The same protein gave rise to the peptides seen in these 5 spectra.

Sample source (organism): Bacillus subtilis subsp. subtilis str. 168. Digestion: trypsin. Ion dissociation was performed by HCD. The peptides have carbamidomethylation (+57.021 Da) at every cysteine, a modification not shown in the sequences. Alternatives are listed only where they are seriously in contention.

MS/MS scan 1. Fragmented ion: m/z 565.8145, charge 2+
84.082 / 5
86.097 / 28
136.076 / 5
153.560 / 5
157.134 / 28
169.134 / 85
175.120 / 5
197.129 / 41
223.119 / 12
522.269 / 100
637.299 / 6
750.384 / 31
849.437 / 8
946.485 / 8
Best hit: AIPVLDPSYR (prob. 99%)
Peak annotations:
86.097 imm. L/I
136.076 imm. Y
157.134 a2
169.134 PV-28 internal
175.120 y1
197.129 PV internal
522.269 y4
637.299 y5
750.384 y6
849.437 y7
946.485 y8

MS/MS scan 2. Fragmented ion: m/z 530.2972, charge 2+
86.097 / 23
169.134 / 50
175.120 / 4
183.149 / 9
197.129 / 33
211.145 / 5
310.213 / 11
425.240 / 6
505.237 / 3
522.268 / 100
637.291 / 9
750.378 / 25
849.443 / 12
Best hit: IPVLDPSYR (prob. 99%)
Peak annotations:
86.097 imm. L/I
169.134 PV-28 internal
175.120 y1
183.149 a2
197.129 PV internal
211.145 b2
310.213 b3
425.240 PVLD internal
505.237 y4-17
522.268 y4
637.291 y5
750.378 y6
849.443 y7

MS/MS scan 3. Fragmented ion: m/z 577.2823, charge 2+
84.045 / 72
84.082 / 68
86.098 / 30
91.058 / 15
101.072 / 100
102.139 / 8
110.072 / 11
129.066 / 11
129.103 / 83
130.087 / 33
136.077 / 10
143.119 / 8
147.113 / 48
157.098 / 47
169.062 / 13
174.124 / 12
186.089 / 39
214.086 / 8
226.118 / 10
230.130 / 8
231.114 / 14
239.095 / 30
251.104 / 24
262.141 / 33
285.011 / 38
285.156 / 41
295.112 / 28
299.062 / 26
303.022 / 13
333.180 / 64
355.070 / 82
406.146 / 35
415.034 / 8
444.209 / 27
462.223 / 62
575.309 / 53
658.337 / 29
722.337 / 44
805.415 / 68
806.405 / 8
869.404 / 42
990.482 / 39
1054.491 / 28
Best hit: VGQFM[Oxidation]IEADK (prob. 99%)
Peak annotations:
84.045 imm. E-18
84.082 imm. K-17
86.098 imm. L/I
101.072 imm. Q
129.103 a2
130.087 y1-17
147.113 y1
157.098 b2
186.089 GQ internal
262.141 y2
285.156 b3
295.112 FM[Oxidation] internal
333.180 y3
444.209 y4-18
462.223 y4
575.309 y5
722.337 y6
805.415 y7-64
869.404 y7
1054.491 y9

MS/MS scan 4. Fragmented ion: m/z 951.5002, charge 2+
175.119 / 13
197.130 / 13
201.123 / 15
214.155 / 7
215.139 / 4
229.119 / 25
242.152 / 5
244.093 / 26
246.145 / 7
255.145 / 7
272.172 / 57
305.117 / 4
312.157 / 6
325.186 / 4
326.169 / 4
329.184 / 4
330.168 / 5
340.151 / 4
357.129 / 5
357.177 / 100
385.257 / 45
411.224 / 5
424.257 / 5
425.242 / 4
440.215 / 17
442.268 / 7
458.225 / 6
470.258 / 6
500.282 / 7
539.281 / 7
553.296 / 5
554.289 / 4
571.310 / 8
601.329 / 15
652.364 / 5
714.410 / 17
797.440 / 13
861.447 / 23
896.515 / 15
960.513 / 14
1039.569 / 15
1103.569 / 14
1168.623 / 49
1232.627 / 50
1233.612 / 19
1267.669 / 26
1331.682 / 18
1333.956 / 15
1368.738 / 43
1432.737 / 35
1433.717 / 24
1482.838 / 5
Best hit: LDQITVEE[Methyl]VM[Oxidation]LTDIPR (prob. 85%)
Peak annotations:
175.119 y1
197.130 IT-18 internal
201.123 a2
214.155 QI-28 internal
215.139 IT internal
229.119 b2
242.152 QI internal
244.093 DQ internal
255.145 y2-17
272.172 y2
312.157 TVE-18 internal
326.169 DIP internal
329.184 a3
330.168 TVE internal
340.151 b3-17
357.177 b3
385.257 y3
442.268 a4
458.225 DQIT internal
470.258 b4
500.282 y4
553.296 b5-18
554.289 b5-17
571.310 b5
601.329 y5
652.364 b6-18
714.410 y6
861.447 y7
896.515 y8-64
960.513 y8
1103.569 y9
1168.623 y10-64
1232.627 y10
1331.682 y11
1368.738 y12-64
1432.737 y12

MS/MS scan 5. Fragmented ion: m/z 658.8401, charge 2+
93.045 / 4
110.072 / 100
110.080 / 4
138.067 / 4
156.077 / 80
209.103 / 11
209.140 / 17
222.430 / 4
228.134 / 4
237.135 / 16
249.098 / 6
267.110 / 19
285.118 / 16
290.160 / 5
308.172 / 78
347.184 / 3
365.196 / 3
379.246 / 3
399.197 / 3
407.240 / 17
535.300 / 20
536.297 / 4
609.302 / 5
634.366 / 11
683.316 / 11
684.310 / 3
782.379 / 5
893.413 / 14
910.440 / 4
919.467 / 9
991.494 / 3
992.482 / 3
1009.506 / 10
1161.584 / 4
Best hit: VAHVQVGNNLEH (prob. 99%)
Peak annotations:
110.072 imm. H
138.067 y1-18
156.077 y1
209.103 AH internal
209.140 HV-28 internal
228.134 VQ internal
237.135 HV internal
267.110 y2-18
285.118 y2
290.160 b3-18
308.172 b3
365.196 HVQ internal
379.246 a4
399.197 QVGN internal
407.240 b4
535.300 b5
609.302 y11(2+)
634.366 b6
683.316 y6
782.379 y7
893.413 y8-17
910.440 y8
919.467 b9
991.494 y9-18
992.482 y9-17
1009.506 y9
1161.584 b11

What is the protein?
Cyclic di-AMP receptor B (darB, O31698).

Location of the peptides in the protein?
VGQFMIEADK (14-23), VAHVQVGNNLEH (24-35), AIPVLDPSYR (47-56), IPVLDPSYR (48-56), LDQITVEEVMLTDIPR (81-96).

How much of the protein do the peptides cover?
48/147 residues (33%).